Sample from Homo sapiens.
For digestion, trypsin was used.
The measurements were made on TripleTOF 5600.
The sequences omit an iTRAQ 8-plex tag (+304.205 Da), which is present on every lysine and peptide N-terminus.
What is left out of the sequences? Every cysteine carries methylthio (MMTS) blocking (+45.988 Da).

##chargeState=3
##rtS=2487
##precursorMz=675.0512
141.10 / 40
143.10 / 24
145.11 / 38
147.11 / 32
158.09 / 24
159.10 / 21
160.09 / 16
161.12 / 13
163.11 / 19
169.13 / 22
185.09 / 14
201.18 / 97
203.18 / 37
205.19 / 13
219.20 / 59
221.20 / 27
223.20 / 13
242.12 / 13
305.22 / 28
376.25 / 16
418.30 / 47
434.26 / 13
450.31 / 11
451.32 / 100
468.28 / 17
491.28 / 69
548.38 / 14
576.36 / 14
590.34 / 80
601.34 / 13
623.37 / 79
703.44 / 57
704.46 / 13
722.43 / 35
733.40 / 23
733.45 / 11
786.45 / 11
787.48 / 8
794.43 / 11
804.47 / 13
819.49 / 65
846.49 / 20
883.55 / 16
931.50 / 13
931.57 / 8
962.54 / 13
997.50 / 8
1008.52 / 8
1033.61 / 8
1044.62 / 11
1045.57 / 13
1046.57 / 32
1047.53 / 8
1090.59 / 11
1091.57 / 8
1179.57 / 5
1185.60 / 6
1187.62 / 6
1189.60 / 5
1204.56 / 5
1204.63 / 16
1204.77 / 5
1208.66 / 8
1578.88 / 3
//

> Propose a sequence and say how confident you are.
ADVLTTGAGNPVGDK 0.99

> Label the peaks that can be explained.
376.25 (b1+) | 451.32 (y1+) | 491.28 (b2+) | 590.34 (b3+) | 623.37 (y3+) | 703.44 (b4+) | 722.43 (y4+) | 786.45 (b5-H2O+) | 804.47 (b5+) | 819.49 (y5+) | 962.54 (b7+) | 1090.59 (b9+) | 1187.62 (b10-NH3+) | 1204.63 (b10+)

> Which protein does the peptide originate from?
Catalase (CAT, P04040), residues 24 to 38.

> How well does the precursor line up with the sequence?
The calculated m/z equals 675.0475; accordingly, the error equals +5.5 ppm.

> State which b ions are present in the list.
b1, b2, b3, b4, b5, b7, b9 and b10.